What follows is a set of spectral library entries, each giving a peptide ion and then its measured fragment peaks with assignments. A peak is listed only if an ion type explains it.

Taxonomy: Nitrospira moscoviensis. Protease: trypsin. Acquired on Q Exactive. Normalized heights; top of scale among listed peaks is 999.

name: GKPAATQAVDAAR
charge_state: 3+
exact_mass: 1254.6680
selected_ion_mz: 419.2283
mz_values: [101.07, 112.09, 158.09, 169.10, 175.12, 186.12, 229.13, 240.13, 246.16, 254.65, 286.14, 300.17, 317.19, 318.68, 341.18, 356.69, 415.19, 432.22, 469.24, 508.28, 531.29, 540.27, 602.32, 654.35, 713.35, 725.39]
intensity_values: [271, 50, 184, 315, 588, 404, 133, 317, 87, 81, 57, 67, 733, 73, 105, 59, 63, 999, 101, 73, 453, 82, 469, 69, 74, 56]
assignment: ["imm(Q)", "imm(R-17)", "y(1)-17", "b(2)-17", "y(1)", "b(2)", "y(2)-17", "internal PAA", "y(2)", "b(6)-18^2", "internal AVD", "y(3)-17", "y(3)", "b(7)-18^2", "internal PAAT", "y(7)-18^2", "y(4)-17", "y(4)", "internal PAATQ", "b(6)-18", "y(5)", "internal PAATQA", "y(6)", "b(7)", "y(7)-17", "b(8)"]
Probability correct: 0.98

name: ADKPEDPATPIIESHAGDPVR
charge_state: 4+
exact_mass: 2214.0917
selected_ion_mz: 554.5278
mz_values: [159.08, 169.10, 175.12, 181.10, 183.15, 187.07, 199.11, 211.14, 225.10, 226.15, 227.10, 244.09, 244.13, 252.13, 270.14, 297.15, 312.19, 324.23, 342.13, 354.21, 371.24, 376.19, 377.17, 419.71, 430.90, 470.22, 475.23, 484.23, 510.22, 540.77, 543.29, 597.32, 614.32, 645.84, 656.28, 751.38, 771.40, 824.37, 838.41, 967.45, 1080.53, 1193.62]
intensity_values: [86, 57, 211, 56, 413, 42, 84, 268, 45, 44, 56, 40, 52, 40, 68, 43, 42, 47, 207, 50, 999, 88, 56, 102, 83, 72, 47, 63, 59, 210, 176, 111, 191, 177, 311, 98, 46, 182, 177, 194, 145, 40]
assignment: ["a(2)", "internal PA", "y(1)", "internal TP-18", "internal PI-28", "b(2)", "internal TP", "internal PI", "internal SH", "internal KP", "internal PE", "internal AGD", "internal DK", "internal PAT-18", "internal PAT", "b(3)-18", "internal TPI", "internal PII", "internal PED", "y(3)-17", "y(3)", "y(7)^2", "b(7)^2", "y(8)^2", "y(12)^3", "internal DKPE", "y(9)-18^2", "y(9)^2", "internal PEDPA", "y(10)^2", "y(5)", "y(11)^2", "y(6)", "y(12)^2", "b(6)", "y(7)", "y(15)-18^2", "b(8)", "y(8)", "y(9)", "y(10)", "y(11)"]
Probability correct: 0.99

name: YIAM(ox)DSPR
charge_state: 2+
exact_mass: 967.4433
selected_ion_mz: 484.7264
mz_values: [70.07, 86.10, 112.09, 136.08, 175.12, 249.16, 255.14, 272.17, 277.15, 359.20, 474.22, 628.30, 692.30]
intensity_values: [596, 873, 228, 999, 397, 743, 107, 120, 110, 183, 117, 448, 281]
assignment: ["imm(P)", "imm(L/I)", "imm(R-17)", "imm(Y)", "y(1)", "a(2)", "y(2)-17", "y(2)", "b(2)", "y(3)", "y(4)", "y(6)-64", "y(6)"]
Probability correct: 0.99